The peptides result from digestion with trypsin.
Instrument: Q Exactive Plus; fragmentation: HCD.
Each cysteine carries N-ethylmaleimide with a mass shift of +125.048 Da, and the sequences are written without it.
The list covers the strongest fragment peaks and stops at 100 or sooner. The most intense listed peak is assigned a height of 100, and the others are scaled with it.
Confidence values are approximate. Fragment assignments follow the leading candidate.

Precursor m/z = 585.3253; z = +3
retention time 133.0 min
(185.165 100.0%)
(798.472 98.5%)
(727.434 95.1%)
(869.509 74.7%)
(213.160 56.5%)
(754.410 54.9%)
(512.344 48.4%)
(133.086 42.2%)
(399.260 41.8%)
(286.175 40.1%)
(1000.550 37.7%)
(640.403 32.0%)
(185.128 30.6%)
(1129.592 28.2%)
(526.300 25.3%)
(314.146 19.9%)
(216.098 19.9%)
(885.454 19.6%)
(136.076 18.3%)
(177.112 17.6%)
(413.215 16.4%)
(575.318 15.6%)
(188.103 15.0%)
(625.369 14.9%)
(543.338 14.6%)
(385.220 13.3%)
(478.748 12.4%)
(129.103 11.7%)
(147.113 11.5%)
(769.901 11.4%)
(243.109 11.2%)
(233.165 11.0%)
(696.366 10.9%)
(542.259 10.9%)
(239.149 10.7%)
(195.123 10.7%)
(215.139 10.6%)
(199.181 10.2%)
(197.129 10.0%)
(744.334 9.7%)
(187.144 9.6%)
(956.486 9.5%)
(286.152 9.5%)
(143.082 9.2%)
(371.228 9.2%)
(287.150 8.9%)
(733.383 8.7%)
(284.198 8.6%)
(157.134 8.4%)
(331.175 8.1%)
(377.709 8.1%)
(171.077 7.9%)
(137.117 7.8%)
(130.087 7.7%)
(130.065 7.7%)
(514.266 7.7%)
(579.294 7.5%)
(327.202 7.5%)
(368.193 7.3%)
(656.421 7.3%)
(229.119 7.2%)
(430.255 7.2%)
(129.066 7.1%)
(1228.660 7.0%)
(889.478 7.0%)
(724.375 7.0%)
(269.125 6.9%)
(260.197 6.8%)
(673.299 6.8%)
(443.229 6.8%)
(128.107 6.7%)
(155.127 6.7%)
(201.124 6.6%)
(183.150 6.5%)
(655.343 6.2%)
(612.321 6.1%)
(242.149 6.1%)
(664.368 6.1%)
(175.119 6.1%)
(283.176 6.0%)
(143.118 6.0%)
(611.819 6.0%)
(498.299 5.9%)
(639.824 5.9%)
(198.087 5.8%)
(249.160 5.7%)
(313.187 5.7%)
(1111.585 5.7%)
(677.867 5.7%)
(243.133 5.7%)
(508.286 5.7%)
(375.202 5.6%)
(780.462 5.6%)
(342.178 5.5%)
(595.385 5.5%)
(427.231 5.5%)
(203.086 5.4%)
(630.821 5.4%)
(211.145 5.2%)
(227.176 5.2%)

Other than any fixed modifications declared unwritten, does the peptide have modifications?
Affirmative: a heavy SILAC label on R18.

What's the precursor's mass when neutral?
1752.954 Da, which is the difference m/z − 1.00728 multiplied by 3.

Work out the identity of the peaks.
y1 +R[Label:13C(6)15N(4)] = 185.13 | y2 +T = 286.18 | y3 +L = 399.26 | y4 +L = 512.34 | y5 +Q = 640.40 | y6 +S = 727.43 | y7 +A = 798.47 | y8 +A = 869.51 | y9 +M = 1000.55 | y10 +E = 1129.59 | y11 +V = 1228.66 | b2 +LV = 213.16 | b3 +A = 284.20 | b7 = 526.30 | b8 +V = 625.37 | b9 +E = 754.41 | b10 +M = 885.45 | b11 +A = 956.49 | y7-H2O = 780.46 | y10-H2O = 1111.59 | b7-H2O = 508.29 | a2 = 185.17 | internal AG = 129.07 | internal AA = 143.08 | internal LT-CO = 187.14 | internal SQ-CO = 188.10 | internal LT-H2O = 197.13 | internal SQ-H2O = 198.09 | internal LL-CO = 199.18 | internal VE-CO = 201.12 | internal MA = 203.09 | internal LT = 215.14 | internal SQ = 216.10 | internal LL = 227.18 | internal VE = 229.12 | internal QL = 242.15 | internal AGGG = 243.11

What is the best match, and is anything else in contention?
LVAGGGAVEMAASQLLTR[Label:13C(6)15N(4)]
Confidence: secure

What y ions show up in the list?
y1, y2, y3, y4, y5, y6, y7, y8, y9, y10 and y11.

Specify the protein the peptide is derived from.
T-complex protein 1 subunit gamma (CCT3, P48605), residues 409 to 426.